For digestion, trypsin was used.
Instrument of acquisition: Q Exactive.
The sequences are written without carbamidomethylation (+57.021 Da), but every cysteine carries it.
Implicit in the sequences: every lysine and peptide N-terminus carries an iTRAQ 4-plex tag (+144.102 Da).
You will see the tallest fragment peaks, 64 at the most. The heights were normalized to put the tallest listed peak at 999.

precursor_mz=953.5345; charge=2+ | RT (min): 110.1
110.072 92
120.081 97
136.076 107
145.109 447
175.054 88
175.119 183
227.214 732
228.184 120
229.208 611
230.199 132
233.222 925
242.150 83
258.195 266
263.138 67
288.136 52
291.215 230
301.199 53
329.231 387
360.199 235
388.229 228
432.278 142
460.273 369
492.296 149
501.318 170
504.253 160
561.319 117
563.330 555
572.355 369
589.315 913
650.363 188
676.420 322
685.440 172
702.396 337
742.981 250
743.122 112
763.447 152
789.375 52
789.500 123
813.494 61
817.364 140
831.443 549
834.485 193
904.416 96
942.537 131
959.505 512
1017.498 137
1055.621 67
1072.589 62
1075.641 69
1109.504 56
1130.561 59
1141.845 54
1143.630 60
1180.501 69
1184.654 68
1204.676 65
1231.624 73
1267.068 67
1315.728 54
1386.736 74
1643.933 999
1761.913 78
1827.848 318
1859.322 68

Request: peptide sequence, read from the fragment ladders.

Neutral mass 1905.054 Da (precursor m/z 953.5345, 2+).

Series: y; read from: C-terminus; start: water plus a proton (19.018):
y2 263.138: +244.120 = maybe F + P, or L/I + M; order not shown
y4 650.363: +387.225 = maybe D + K(+144.10); order not shown
y5 763.447: +113.084 = L/I
y6 834.485: +71.038 = A
y8 1075.641: +241.156 = maybe L/I + Q; order not shown
y9 1204.676: +129.035 = E
From the final y ion to the whole peptide (MH+): 701.39 = a stretch of undetermined residues

b ions in order from the N-terminus, measured from a proton (1.007):
b1 258.195: +257.188 = L/I with the terminal +144.10
b2 329.231: +71.036 = A
b3 460.273: +131.042 = M
b4 589.315: +129.042 = E
b5 702.396: +113.081 = L/I
b6 831.443: +129.047 = E
b7 959.505: +128.062 = Q
b8 1072.589: +113.084 = L/I
b9 1143.630: +71.041 = A
b ion 1643.933: +500.303 = a stretch of undetermined residues
(MH+ - H2O) less the final b ion: 244.12 = maybe F + P, or L/I + M; order not shown

Putting the steps together: LAMELEQLAL[gap 387.225][gap 244.120]. This is not a full sequence. L = Leu or Ile.

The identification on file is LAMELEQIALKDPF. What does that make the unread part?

K[+144.1021]D weighs 387.224, for the gap of 387.225.
PF weighs 244.121, for the gap of 244.120.
Its calculated mass is 1905.053 Da, and the precursor gives 1905.054.

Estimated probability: 99%
What each peak is: 120.08 = immonium F, 145.11 = tag ion, 230.20 = a1, 258.20 = b1, 263.14 = y2, 329.23 = b2, 432.28 = a3, 460.27 = b3, 501.32 = LKD internal, 561.32 = a4, 572.36 = ALKD internal, 589.32 = b4, 650.36 = y4, 702.40 = b5, 763.45 = y5, 831.44 = b6, 834.49 = y6, 959.51 = b7, 1072.59 = b8, 1075.64 = y8, 1143.63 = b9, 1204.68 = y9, 1643.93 = b12